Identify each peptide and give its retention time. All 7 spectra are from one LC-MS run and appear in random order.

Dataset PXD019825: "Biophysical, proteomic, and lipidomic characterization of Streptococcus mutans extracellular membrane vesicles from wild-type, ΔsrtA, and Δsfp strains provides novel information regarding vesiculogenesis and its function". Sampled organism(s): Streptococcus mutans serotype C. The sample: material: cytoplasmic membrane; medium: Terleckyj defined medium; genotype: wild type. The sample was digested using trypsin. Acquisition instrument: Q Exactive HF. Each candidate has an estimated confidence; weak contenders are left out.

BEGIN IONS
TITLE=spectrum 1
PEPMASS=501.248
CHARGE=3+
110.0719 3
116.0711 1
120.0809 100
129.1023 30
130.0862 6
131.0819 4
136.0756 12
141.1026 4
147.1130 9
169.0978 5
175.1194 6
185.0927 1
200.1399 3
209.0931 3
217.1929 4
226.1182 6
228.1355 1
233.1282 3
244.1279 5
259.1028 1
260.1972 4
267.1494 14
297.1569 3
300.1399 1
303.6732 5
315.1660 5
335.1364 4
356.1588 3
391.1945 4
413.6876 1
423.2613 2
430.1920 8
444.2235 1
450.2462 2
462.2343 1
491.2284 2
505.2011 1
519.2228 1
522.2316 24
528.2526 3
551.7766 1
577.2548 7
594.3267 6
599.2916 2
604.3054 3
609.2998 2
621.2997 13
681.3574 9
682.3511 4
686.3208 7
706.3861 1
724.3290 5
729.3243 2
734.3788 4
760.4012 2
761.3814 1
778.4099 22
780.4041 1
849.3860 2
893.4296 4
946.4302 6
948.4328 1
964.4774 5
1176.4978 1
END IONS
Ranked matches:
  FFDKADPSGNYLK 99%
Fragment annotation:
Imm-F	120.0809
y1-H2O+	129.1023
y1-NH3+	130.0862
Imm-Y	136.0756
y1+	147.1130
internal PS	185.0927
internal KA	200.1399
internal DK	244.1279
internal SGN	259.1028
y2+	260.1972
a2+	267.1494
internal DKA	315.1660
internal GNY	335.1364
internal PSGN	356.1588
y3+	423.2613
internal DKAD	430.1920
internal FDKA	462.2343
internal PSGNY	519.2228
y5+	594.3267
y11++	604.3054
b5+	609.2998
y6+	681.3574
b6+	724.3290
y7-H2O+	760.4012
y7-NH3+	761.3814
y7+	778.4099
y8+	893.4296
y9+	964.4774
Likely co-fragmented peptide: RSYDVLPPAMAKDDPYSAHTDR (5+), giving y1+ 175.1194, y3+ 391.1945, b4+ 522.2316, y4+ 528.2526, y5+ 599.2916, b5+ 621.2997, y6+ 686.3208, b6+ 734.3788, y7+ 849.3860, y10+ 1176.4978
Retention time: 48.4 min

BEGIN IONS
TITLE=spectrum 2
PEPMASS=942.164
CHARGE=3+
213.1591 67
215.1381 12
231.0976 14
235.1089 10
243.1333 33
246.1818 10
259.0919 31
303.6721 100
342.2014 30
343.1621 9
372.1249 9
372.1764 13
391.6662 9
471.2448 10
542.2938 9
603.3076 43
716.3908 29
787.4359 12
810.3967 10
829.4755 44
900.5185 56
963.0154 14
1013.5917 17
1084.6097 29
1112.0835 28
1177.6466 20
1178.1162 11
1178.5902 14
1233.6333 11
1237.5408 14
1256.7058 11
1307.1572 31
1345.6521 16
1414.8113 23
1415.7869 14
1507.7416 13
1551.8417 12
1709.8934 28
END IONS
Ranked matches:
  VLEEMGLETIGTHGTTAALALLNDQVK 99%
Fragment annotation:
b2+	213.1591
internal TI	215.1381
internal ET	231.0976
internal LE	243.1333
y2+	246.1818
internal EE	259.0919
b3+	342.2014
internal LND	343.1621
internal LEE	372.1764
b4+	471.2448
y5+	603.3076
y6+	716.3908
y7+	829.4755
y8+	900.5185
y9+	1013.5917
y22++	1112.0835
y24-NH3++	1233.6333
y12+	1256.7058
y14+	1414.8113
y15+	1551.8417
y17+	1709.8934
Retention time: 112.9 min

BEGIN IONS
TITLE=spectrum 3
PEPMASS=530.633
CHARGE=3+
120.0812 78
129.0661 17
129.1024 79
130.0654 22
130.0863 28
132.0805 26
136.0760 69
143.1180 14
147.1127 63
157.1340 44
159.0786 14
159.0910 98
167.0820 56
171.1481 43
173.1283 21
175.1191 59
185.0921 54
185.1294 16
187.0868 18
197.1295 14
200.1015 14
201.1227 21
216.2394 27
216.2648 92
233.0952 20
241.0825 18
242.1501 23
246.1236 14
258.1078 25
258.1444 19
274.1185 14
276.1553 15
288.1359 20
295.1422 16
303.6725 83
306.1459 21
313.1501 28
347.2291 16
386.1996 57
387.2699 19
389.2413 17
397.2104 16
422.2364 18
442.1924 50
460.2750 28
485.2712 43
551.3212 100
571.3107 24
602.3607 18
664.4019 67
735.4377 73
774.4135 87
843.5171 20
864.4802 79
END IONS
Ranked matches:
  VNSLALQEALGFTVK 99%
Fragment annotation:
Imm-F	120.0812
y1-H2O+	129.1024
y1-NH3+	130.0863
y1+	147.1127
internal ALG	242.1501
internal GFT-H2O	288.1359
internal GFT	306.1459
y3+	347.2291
b4-NH3+	397.2104
b5+	485.2712
y5+	551.3212
y6+	664.4019
y7+	735.4377
y8+	864.4802
Retention time: 95.5 min

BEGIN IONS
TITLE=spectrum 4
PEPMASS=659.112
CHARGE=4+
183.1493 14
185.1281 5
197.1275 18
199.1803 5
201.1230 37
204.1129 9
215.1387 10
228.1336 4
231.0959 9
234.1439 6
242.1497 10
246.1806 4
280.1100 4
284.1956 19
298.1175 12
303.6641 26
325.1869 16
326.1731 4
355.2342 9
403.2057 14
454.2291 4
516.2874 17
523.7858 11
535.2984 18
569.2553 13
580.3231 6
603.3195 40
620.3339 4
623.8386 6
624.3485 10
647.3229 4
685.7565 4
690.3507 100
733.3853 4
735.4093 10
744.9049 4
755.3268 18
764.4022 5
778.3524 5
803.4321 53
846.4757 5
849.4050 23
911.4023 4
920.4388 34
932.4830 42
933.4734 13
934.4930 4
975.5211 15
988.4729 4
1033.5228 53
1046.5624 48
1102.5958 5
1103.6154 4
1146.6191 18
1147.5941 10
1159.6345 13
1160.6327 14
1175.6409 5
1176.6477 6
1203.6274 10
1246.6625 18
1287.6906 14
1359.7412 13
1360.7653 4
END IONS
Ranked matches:
  SLGGAVLHPTIEALQLTEISSLNNR 99%
Fragment annotation:
internal AL	185.1281
internal TI-H2O	197.1275
b2+	201.1230
internal TI	215.1387
internal LN	228.1336
internal TE	231.0959
internal LQ	242.1497
internal LQL	355.2342
y3+	403.2057
y4+	516.2874
y5+	603.3195
b13++	623.8386
y6+	690.3507
b8+	735.4093
y7+	803.4321
y8+	932.4830
y9+	1033.5228
y10+	1146.6191
b12+	1175.6409
b12+ isotope	1176.6477
b13+	1246.6625
b14+	1359.7412
Likely co-fragmented peptide: IGIIAAMEEELK (2+), giving b3+ 284.1956, y5+ 647.3229, y7+ 849.4050, y8+ 920.4388, y11+ 1203.6274
Retention time: 103.2 min

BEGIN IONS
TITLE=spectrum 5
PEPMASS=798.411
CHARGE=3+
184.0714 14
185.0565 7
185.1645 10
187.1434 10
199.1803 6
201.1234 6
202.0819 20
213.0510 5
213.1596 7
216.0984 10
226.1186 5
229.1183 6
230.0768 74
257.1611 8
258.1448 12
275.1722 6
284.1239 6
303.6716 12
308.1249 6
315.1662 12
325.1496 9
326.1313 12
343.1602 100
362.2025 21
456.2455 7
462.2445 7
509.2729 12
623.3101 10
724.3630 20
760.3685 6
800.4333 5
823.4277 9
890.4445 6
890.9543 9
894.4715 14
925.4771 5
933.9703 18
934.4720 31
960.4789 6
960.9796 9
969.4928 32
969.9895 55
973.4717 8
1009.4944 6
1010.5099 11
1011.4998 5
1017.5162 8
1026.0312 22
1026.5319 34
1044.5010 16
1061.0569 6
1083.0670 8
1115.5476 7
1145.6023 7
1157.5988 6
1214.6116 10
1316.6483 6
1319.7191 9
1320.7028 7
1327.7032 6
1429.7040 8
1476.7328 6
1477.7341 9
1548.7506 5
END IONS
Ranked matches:
  NDLLASFRPQIEDAVTNFSQK 99%
Fragment annotation:
internal VT	201.1234
a2+	202.0819
b2-NH3+	213.0510
internal TN	216.0984
internal PQ	226.1186
internal DL	229.1183
b2+	230.0768
y2-H2O+	257.1611
y2-NH3+	258.1448
y2+	275.1722
a3+	315.1662
b3-H2O+	325.1496
b3-NH3+	326.1313
b3+	343.1602
y3+	362.2025
b4+	456.2455
internal ASFR	462.2445
y4+	509.2729
y5+	623.3101
y6+	724.3630
y7+	823.4277
y15++	890.4445
y15++ isotope	890.9543
y8+	894.4715
y16++	933.9703
b17-NH3++	934.4720
y17-H2O++	960.4789
y17-NH3++	960.9796
y17++	969.4928
y17++ isotope	969.9895
y9+	1009.4944
y18-NH3++	1017.5162
y18++	1026.0312
y18++ isotope	1026.5319
b20-NH3++	1115.5476
y13+	1476.7328
y13+ isotope	1477.7341
Retention time: 105.7 min

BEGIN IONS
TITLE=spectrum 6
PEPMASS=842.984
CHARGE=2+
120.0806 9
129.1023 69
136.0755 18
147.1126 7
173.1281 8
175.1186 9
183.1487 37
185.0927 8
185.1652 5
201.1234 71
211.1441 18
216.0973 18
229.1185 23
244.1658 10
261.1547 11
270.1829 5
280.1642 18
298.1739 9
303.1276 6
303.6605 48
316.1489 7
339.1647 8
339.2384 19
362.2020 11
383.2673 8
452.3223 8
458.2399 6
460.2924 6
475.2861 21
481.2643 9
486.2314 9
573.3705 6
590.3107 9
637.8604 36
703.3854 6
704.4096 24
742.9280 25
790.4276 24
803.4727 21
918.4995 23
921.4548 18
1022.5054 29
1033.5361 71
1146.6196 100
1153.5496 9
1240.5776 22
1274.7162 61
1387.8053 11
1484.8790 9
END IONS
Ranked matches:
  ISPIKLDDVMLITAR 99%
Fragment annotation:
a2+	173.1281
y1+	175.1186
internal PI-CO	183.1487
internal SP	185.0927
b2+	201.1234
internal PI	211.1441
a3+	270.1829
b3-H2O+	280.1642
b3+	298.1739
internal PIK	339.2384
internal PIKL	452.3223
y4+	460.2924
y5+	573.3705
y11++	637.8604
y6+	704.4096
y13++	742.9280
y7+	803.4727
y8+	918.4995
y9+	1033.5361
y10+	1146.6196
y11+	1274.7162
y12+	1387.8053
Likely co-fragmented peptide: DISQSMTMSLDLTNK (2+), giving y1+ 147.1126, b2+ 229.1185, y2+ 261.1547, b3+ 316.1489, y3+ 362.2020, y4+ 475.2861, y5+ 590.3107, y7+ 790.4276
Retention time: 89.6 min

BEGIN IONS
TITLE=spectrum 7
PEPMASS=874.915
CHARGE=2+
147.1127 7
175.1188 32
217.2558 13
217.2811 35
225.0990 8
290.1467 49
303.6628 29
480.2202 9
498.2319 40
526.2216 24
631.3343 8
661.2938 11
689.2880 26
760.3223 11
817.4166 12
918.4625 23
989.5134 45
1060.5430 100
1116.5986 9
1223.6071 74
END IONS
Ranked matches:
  VSDSHYAATWLLDDR 99%
Fragment annotation:
y1+	175.1188
internal SH	225.0990
y2+	290.1467
a5+	498.2319
b5+	526.2216
y5+	631.3343
a6+	661.2938
b6+	689.2880
b7+	760.3223
y6+	817.4166
y7+	918.4625
y8+	989.5134
y9+	1060.5430
y10+	1223.6071
Retention time: 68.5 min